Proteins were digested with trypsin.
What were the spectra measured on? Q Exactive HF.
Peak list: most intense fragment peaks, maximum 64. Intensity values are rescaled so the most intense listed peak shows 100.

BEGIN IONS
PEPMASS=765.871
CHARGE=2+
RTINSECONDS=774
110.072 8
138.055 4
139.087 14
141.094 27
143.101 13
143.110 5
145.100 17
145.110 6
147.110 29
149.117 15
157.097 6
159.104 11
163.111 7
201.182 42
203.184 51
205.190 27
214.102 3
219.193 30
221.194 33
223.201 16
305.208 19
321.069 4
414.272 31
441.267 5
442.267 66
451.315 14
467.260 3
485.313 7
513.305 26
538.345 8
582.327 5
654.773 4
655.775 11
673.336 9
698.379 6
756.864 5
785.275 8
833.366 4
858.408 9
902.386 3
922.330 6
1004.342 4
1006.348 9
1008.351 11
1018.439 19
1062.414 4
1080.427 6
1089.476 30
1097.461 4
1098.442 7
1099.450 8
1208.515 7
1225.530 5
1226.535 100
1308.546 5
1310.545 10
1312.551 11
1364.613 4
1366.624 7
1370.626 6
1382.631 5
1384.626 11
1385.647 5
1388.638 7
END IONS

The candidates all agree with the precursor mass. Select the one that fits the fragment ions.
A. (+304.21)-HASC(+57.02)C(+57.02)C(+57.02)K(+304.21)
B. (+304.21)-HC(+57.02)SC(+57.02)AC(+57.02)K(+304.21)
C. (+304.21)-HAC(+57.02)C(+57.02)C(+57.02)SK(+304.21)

(C)
A count of matched b and y ions gives 6 for A, 4 for B and 11 for C.

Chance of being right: 99%
Peaks accounted for:
ion	m/z
immonium H	110.072
a1	414.272
b1	442.267
y1	451.315
a2	485.313
b2	513.305
y2	538.345
b3	673.336
y3	698.379
prec-18^2+	756.864
b4	833.366
y4	858.408
y5	1018.439
b6-18	1062.414
b6	1080.427
y6	1089.476